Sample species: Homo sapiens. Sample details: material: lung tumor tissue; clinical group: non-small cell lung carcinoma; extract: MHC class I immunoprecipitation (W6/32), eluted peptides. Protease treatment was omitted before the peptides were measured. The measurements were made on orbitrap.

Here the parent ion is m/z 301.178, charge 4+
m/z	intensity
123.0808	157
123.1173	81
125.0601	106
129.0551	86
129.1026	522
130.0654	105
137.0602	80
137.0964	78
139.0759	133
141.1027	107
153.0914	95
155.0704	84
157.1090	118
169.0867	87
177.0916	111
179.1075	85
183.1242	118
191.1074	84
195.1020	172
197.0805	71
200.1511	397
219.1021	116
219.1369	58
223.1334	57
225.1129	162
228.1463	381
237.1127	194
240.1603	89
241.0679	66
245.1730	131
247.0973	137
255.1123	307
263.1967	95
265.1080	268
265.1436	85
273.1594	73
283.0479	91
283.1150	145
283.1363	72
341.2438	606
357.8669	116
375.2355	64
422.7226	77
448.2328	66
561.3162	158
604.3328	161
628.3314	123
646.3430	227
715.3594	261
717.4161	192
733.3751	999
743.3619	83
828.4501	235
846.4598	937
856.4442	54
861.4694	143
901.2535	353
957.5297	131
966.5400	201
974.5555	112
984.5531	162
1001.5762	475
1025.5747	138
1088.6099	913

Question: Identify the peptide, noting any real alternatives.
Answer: RAKERWRSL 0.99

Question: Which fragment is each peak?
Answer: 219.1369 -> y2; 375.2355 -> y3; 561.3162 -> y4; 717.4161 -> y5; 846.4598 -> y6; 974.5555 -> y7; 228.1463 -> b2; 828.4501 -> y6-H2O; 957.5297 -> y7-NH3; 966.5400 -> b7-NH3; 200.1511 -> a2; 628.3314 -> internal ERWR

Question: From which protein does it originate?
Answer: TBC1 domain family member 14 (TBC1D14, Q9P2M4), residues 432 to 440.

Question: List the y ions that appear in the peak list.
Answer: y2, y3, y4, y5, y6 and y7.

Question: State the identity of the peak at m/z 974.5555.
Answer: m/z 974.5555 = y7; the last 7 residues (KERWRSL), charge 1+.